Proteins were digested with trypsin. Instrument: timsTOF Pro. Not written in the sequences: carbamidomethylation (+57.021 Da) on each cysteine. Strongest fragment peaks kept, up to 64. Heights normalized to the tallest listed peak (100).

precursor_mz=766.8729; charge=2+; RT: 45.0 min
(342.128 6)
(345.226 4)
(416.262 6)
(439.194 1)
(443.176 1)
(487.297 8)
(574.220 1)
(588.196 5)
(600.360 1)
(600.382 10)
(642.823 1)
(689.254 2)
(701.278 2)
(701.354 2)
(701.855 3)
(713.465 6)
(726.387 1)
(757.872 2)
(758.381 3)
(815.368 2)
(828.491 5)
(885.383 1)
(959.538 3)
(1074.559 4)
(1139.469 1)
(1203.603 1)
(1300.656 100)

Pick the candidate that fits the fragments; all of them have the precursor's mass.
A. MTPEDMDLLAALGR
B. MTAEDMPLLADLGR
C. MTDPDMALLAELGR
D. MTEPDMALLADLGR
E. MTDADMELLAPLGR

It is A, MTPEDMDLLAALGR. How many b and y ions match? 12 for A, 3 for B, 3 for C, 7 for D and 3 for E.

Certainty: 99%
Ions assigned:
m/z 342.128: int(PED)
m/z 345.226: y3+
m/z 416.262: y4+
m/z 443.176: int(TPED)
m/z 487.297: y5+
m/z 574.220: b5+
m/z 588.196: int(PEDMD)
m/z 600.382: y6+
m/z 701.278: int(PEDMDL)
m/z 701.354: y13++
m/z 713.465: y7+
m/z 757.872: prec-H2O++
m/z 758.381: prec-H2O++ M+1
m/z 828.491: y8+
m/z 959.538: y9+
m/z 1074.559: y10+
m/z 1203.603: y11+
m/z 1300.656: y12+